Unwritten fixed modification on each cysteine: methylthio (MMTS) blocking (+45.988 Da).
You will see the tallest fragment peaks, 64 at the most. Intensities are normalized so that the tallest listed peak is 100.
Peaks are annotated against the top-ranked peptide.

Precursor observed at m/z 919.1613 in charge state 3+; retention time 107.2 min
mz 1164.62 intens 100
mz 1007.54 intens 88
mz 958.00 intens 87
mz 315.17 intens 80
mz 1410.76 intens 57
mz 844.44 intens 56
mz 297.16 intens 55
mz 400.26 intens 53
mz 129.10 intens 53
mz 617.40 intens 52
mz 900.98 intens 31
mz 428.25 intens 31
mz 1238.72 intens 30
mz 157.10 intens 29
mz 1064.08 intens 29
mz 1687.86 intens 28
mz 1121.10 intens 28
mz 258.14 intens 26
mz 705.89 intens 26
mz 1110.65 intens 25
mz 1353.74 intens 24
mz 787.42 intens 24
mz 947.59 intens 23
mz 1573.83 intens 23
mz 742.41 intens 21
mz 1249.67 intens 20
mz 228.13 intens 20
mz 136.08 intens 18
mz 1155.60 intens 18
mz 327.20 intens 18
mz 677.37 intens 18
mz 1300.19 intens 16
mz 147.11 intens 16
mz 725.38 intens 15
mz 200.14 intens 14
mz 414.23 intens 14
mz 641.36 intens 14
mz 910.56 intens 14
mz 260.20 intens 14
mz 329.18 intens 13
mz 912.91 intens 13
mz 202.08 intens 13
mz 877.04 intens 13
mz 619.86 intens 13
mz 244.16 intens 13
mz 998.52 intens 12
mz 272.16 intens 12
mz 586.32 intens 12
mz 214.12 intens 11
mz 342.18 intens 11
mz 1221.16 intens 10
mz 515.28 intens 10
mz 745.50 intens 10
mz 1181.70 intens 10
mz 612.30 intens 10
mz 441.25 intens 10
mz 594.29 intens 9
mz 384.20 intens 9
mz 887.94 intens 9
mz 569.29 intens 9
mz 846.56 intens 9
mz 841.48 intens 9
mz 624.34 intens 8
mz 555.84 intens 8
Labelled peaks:
* 147.11 = y1
* 260.20 = y2
* 617.40 = y5
* 745.50 = y6
* 947.59 = y8
* 1110.65 = y9
* 555.84 = y9++
* 1181.70 = y10
* 1238.72 = y11
* 619.86 = y11++
* 1353.74 = y12
* 677.37 = y12++
* 1410.76 = y13
* 705.89 = y13++
* 1573.83 = y14
* 787.42 = y14++
* 1687.86 = y15
* 844.44 = y15++
* 900.98 = y16++
* 958.00 = y17++
* 1007.54 = y18++
* 1064.08 = y19++
* 1121.10 = y20++
* 1164.62 = y21++
* 1221.16 = y22++
* 1249.67 = y23++
* 1300.19 = y24++
* 157.10 = b2
* 258.14 = b3
* 315.17 = b4
* 428.25 = b5
* 515.28 = b6
* 742.41 = b8
* 841.48 = b9
* 998.52 = y18-H2O++
* 297.16 = b4-H2O
* 612.30 = b7-NH3
* 725.38 = b8-NH3
* 129.10 = a2
* 400.26 = a5
* 200.14 = internal-NL-CO
* 202.08 = internal-SN
* 214.12 = internal-VN
* 228.13 = internal-NL
* 272.16 = internal-TGI
* 342.18 = internal-NIN
* 414.23 = internal-SNLV
* 441.25 = internal-NLVN
* 136.08 = Y immonium
Likeliest peptide: GVTGISNLVNINYGN[+0.9840]GAYTTKPFLIK
Posterior probability: 99%
Other possibilities: -
Calculated monoisotopic mass: 2754.4592 Da | Explained intensity: 88% | Bonds covered: 21 of 25 | Observed mass: 2754.462 Da

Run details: enzyme=trypsin. Instrument = LTQ Orbitrap Elite.